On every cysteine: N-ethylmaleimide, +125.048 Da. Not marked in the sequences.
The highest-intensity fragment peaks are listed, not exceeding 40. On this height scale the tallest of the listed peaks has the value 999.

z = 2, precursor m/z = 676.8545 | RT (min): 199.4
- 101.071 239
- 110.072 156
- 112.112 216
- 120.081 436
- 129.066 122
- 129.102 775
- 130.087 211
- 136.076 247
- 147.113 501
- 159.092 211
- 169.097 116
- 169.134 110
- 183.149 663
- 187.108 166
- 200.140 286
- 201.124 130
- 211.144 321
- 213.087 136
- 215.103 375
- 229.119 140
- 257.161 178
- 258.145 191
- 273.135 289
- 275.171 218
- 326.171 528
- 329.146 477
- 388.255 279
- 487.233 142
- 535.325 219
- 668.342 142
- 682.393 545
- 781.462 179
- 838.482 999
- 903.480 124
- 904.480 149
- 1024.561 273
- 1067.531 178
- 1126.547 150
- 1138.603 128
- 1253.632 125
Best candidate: VDNWGVFFLQK
Match confidence: very strong
Modified residues: none
Precursor error: +1.5 ppm
Bonds covered: 10 of 10
Protein's organism: Drosophila melanogaster
Measured neutral mass: 1351.694 Da
Residues the ladder does not order: none
Fragment annotation: immonium Q at 101.071, immonium F at 120.081, y(1)-H2O at 129.102, y(1)-NH3 at 130.087, y(1) at 147.113, immonium W at 159.092, a(2) at 187.108, b(2) at 215.103, y(2)-H2O at 257.161, y(2)-NH3 at 258.145, y(2) at 275.171, b(3) at 329.146, y(3) at 388.255, y(4) at 535.325, prec-NH3 2+ at 668.342, y(5) at 682.393, y(6) at 781.462, y(7) at 838.482, y(8) at 1024.561, y(9) at 1138.603, y(10) at 1253.632

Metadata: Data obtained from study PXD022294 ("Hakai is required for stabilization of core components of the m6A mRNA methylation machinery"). Taxon: Drosophila melanogaster. Protein cleavage by trypsin. The instrument was Q Exactive Plus, and the fragmentation method was HCD.